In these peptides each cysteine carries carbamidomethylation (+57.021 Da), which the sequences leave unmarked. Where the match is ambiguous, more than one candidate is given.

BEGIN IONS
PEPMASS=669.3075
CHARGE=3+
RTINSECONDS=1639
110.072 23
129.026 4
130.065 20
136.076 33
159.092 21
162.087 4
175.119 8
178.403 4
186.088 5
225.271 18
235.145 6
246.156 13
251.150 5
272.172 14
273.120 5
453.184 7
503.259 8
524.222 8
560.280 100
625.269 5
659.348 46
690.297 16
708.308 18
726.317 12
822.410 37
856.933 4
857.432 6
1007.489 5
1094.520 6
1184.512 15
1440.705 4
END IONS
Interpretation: [Carbamyl]-NAHSATTWSGQYVGGAEAR, 85% or something unlisted, 15%
Modifications: carbamylation on the N-terminus
Theoretical neutral mass: 2004.9038 Da
Precursor error: -1.6 ppm
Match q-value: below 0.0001
Species: Streptomyces avidinii
Measured neutral mass: 2004.901 Da
Residues the ladder does not order: N1-S4, G10-Q11, G15-E17
Explained peaks: 560.280 y6, 659.348 y7, 822.410 y8, 136.076 immonium Y, 110.072 immonium H, 159.092 immonium W, 708.308 b7-H2O, 1184.512 b11, 246.156 y2, 726.317 b7, 175.119 y1, 524.222 b5, 503.259 y5, 453.184 b4, 1094.520 y11, 625.269 b6, 186.088 internal-GQ, 273.120 internal-SGQ, 1007.489 y10

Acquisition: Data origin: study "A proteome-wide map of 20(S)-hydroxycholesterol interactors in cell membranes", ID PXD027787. Species sampled: Mus musculus. The sample: strain: NIH3T3; material: cell lysate; extract: biotinylated 20(S)-hydroxycholesterol probe pulldown. Digest: trypsin. These are HCD spectra.